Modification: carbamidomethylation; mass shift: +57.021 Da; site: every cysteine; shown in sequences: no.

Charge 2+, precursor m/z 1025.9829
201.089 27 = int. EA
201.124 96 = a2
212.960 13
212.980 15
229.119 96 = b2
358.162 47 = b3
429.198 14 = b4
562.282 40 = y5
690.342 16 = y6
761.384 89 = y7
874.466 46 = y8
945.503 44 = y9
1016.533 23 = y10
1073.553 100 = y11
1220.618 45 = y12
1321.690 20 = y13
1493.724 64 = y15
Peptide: DLEAEGDTFGAAIAQTEANK (confidence 99%)
PTMs: none
Chemical formula: C86H135N23O35
Calculated mass: 2049.9491 Da
Error: +1.0 ppm
Neutral mass: 2049.951 Da
Order taken from the database: D1-L2, G6-D7, T16-K20

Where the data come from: The sample originates from Microbacterium sp. Experimental condition: strain: HG3. Digestion was done with trypsin. Data were collected on Q Exactive HF.